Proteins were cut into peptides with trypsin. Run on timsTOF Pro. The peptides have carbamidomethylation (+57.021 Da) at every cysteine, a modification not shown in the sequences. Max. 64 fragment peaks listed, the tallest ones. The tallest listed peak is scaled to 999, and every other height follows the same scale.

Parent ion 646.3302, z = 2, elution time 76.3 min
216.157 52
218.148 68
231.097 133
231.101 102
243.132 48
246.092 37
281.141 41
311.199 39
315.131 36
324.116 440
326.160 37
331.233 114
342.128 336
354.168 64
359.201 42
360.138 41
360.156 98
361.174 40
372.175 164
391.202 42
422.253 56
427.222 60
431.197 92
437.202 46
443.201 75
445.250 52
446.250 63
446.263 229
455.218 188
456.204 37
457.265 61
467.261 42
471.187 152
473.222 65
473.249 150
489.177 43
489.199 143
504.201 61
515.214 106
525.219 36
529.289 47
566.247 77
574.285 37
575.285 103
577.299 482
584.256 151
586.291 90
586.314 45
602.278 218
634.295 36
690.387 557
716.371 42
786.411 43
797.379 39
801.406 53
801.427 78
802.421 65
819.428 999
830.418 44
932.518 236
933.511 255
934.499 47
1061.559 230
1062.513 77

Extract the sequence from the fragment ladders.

The precursor, m/z 646.3302 with charge state 2+, has neutral mass 1290.646 Da.

Stepping through the y ions from the C-terminus, beginning from water plus a proton (19.018):
y2 218.148: +199.130 = maybe A + K; order not shown
y3 331.233: +113.085 = L/I
y4 446.263: +115.030 = D
y5 577.299: +131.036 = M
y6 690.387: +113.088 = L/I
y7 819.428: +129.041 = E
y8 932.518: +113.090 = L/I
y9 1061.559: +129.041 = E
Step from the final y ion to the whole peptide (MH+): 230.09 = maybe E + T, or M + V; order not shown

Take a proton (1.007) as the start and read the b series from the N-terminus:
b2 231.097: +230.090 = maybe E + T, or M + V; order not shown
b3 360.138: +129.041 = E
b4 473.222: +113.084 = L/I
b5 602.278: +129.056 = E

Putting the steps together: <gap 230.090>ELELMDL<gap 199.130>. This is not a full sequence. Each L may be isoleucine.

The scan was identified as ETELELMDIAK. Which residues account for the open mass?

- ET: calculated 230.090, observed 230.090
- AK: calculated 199.132, observed 199.130
Peptide mass: 1290.638 Da (calculated).

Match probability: 99%
Annotated peaks: 218.148: y(2) | 231.097: b(2) | 243.132: internal EL | 331.233: y(3) | 342.128: b(3)-H2O | 354.168: internal ELE-H2O | 360.138: b(3) | 360.156: internal LMD | 372.175: internal ELE | 431.197: internal MDIA | 446.263: y(4) | 455.218: b(4)-H2O | 473.222: b(4) | 489.199: internal ELMD | 577.299: y(5) | 584.256: b(5)-H2O | 602.278: b(5) | 690.387: y(6) | 801.427: y(7)-H2O | 819.428: y(7) | 932.518: y(8) | 1061.559: y(9)